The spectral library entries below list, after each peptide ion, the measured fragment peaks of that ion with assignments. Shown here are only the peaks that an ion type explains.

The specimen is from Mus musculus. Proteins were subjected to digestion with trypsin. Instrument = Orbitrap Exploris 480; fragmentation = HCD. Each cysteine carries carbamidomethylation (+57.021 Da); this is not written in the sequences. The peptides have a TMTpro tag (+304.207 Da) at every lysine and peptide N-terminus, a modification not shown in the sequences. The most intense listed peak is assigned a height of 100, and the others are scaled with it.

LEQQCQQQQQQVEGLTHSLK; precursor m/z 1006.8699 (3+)
> [101.071, 30] Imm-Q
> [110.071, 36] Imm-H
> [239.114, 26] int TH
> [257.124, 42] int QQ
> [289.097, 17] int QC
> [305.214, 19] tag ion
> [385.183, 19] int QQQ
> [390.304, 13] a1
> [394.751, 19] y4++
> [417.155, 10] int QQC
> [418.298, 52] b1
> [451.320, 64] y1
> [530.328, 10] y7++
> [547.341, 53] b2
> [564.404, 47] y2
> [594.849, 7] y8++
> [647.405, 7] a3
> [651.436, 100] y3
> [675.400, 56] b3
> [775.463, 10] a4
> [788.495, 61] y4
> [803.458, 82] b4
> [889.543, 49] y5
> [935.495, 13] a5
> [963.490, 48] b5
> [1002.626, 8] y6
> [1059.649, 37] y7
> [1063.556, 10] a6
> [1091.548, 52] b6
> [1108.575, 13] y16++
> [1170.681, 14] y8-H2O
> [1188.691, 38] y8
> [1191.616, 8] a7
> [1202.585, 8] b7-NH3
> [1219.606, 54] b7
> [1236.635, 7] y18++
> [1287.760, 21] y9
> [1330.640, 8] b8-NH3
> [1347.665, 34] b8
> [1398.795, 10] y10-NH3
> [1475.723, 16] b9
> [1526.852, 8] y11-NH3
> [1603.783, 9] b10
ID confidence: confident

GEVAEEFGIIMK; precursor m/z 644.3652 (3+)
> [102.055, 44] Imm-E
> [120.081, 100] Imm-F
> [143.118, 8] int VA-CO
> [171.113, 3] int VA
> [201.087, 13] int AE
> [205.097, 5] int FG
> [241.082, 6] int EE-H2O
> [259.092, 14] int EE
> [305.214, 10] tag ion
> [312.119, 3] int AEE-H2O
> [330.130, 4] int AEE
> [362.236, 3] b1
> [451.320, 78] y1
> [491.278, 28] b2
> [562.352, 7] a3
> [582.360, 94] y2
> [590.347, 61] b3
> [661.384, 67] b4
> [695.444, 52] y3
> [762.429, 6] a5
> [790.426, 71] b5
> [808.528, 4] y4
> [865.550, 10] y5
> [891.473, 9] a6
> [901.457, 10] b6-H2O
> [919.469, 93] b6
> [1038.541, 3] a7
> [1066.538, 14] b7
> [1105.549, 4] b8-H2O
> [1123.559, 63] b8
> [1208.649, 3] a9
> [1236.641, 4] b9
ID confidence: confident

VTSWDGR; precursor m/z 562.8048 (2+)
> [112.087, 6] Imm-R-NH3
> [157.108, 2] y1-H2O
> [158.092, 13] y1-NH3
> [159.092, 15] Imm-W
> [175.119, 16] y1
> [189.087, 2] int TS
> [215.114, 9] y2-NH3
> [232.140, 100] y2
> [246.123, 2] int SW-CO
> [274.119, 2] int SW
> [302.114, 3] int WD
> [305.214, 7] tag ion
> [330.141, 5] y3-NH3
> [347.167, 3] y3
> [376.288, 6] a1
> [389.145, 2] int SWD
> [404.283, 12] b1
> [490.193, 3] int TSWD
> [505.331, 6] b2
> [516.220, 3] y4-NH3
> [533.247, 2] y4
> [574.352, 4] b3-H2O
> [592.362, 10] b3
> [603.251, 2] y5-NH3
> [620.279, 4] y5
> [704.300, 2] y6-NH3
> [721.327, 7] y6
> [750.446, 2] a4
> [778.443, 2] b4
> [893.471, 11] b5
ID confidence: confident